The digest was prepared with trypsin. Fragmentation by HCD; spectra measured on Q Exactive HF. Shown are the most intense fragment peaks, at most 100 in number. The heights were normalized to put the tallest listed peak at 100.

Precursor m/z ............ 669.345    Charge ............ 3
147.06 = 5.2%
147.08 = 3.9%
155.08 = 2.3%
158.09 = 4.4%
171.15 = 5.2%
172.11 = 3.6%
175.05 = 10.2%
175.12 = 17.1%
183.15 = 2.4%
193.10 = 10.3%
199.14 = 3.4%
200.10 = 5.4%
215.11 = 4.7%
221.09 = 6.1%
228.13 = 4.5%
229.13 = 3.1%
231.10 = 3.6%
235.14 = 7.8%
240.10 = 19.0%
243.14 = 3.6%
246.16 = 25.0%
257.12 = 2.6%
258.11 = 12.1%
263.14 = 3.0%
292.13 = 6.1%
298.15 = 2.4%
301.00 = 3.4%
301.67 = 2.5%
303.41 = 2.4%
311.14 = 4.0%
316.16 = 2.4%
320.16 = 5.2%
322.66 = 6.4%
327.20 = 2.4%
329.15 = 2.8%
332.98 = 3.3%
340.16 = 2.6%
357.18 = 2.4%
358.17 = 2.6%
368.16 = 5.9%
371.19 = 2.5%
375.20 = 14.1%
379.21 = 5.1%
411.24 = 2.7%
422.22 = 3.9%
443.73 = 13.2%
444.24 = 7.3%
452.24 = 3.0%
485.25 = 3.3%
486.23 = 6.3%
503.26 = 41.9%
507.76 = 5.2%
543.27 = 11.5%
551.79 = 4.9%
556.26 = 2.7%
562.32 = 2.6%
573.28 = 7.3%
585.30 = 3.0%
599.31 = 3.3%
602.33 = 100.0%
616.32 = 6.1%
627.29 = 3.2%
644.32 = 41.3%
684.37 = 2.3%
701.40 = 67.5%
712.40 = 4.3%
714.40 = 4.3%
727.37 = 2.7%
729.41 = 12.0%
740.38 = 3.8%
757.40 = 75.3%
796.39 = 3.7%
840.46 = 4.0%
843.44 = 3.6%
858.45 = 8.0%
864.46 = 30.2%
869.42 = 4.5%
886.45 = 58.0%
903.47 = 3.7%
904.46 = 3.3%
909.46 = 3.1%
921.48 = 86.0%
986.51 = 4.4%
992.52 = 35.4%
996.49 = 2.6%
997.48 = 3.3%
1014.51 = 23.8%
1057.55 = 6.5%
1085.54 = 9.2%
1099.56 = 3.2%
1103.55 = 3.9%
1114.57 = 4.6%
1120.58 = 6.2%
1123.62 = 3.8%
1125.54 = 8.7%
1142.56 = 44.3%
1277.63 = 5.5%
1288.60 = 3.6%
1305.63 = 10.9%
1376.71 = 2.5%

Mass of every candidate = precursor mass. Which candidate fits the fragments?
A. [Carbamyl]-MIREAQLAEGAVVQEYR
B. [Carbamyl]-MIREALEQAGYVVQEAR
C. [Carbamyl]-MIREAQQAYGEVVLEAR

B, namely [Carbamyl]-MIREALEQAGYVVQEAR. Matched fragment ions of the b and y series: 11 for A, 26 for B and 8 for C.

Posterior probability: 90%
Labelled peaks:
147.06	a1
158.09	y1-NH3
171.15	int VV-CO
172.11	int QA-CO
175.05	b1
175.12	y1
193.10	int GY-CO
199.14	int VV
200.10	int QA
221.09	int GY
228.13	int VQ
229.13	y2-NH3
235.14	int YV-CO
240.10	int EQ-H2O
243.14	int LE
246.16	y2
257.12	int QAG
258.11	int EQ
263.14	int YV
292.13	int AGY
301.67	y5^2+
311.14	int EQA-H2O
320.16	int GYV
322.66	b5^2+
327.20	int VVQ
329.15	int EQA
357.18	int VQE
358.17	y3-NH3
371.19	int LEQ
375.20	y3
379.21	b6^2+
443.73	b7^2+
444.24	b3
452.24	y8-H2O^2+
485.25	y4-H2O
486.23	y4-NH3
503.26	y4
507.76	b8^2+
543.27	b9^2+
551.79	y10-H2O^2+
556.26	b4-NH3
573.28	b4
585.30	y5-NH3
602.33	y5
616.32	a5
627.29	b5-NH3
644.32	b5
684.37	y6-NH3
701.40	y6
729.41	a6
740.38	b6-NH3
757.40	b6
858.45	a7
864.46	y7
869.42	b7-NH3
886.45	b7
903.47	y8-H2O
904.46	y8-NH3
921.48	y8
986.51	a8
992.52	y9
996.49	b8-H2O
997.48	b8-NH3
1014.51	b8
1057.55	a9
1085.54	b9
1103.55	y10-NH3
1114.57	a10
1120.58	y10
1125.54	b10-NH3
1142.56	b10
1277.63	a11
1288.60	b11-NH3
1305.63	b11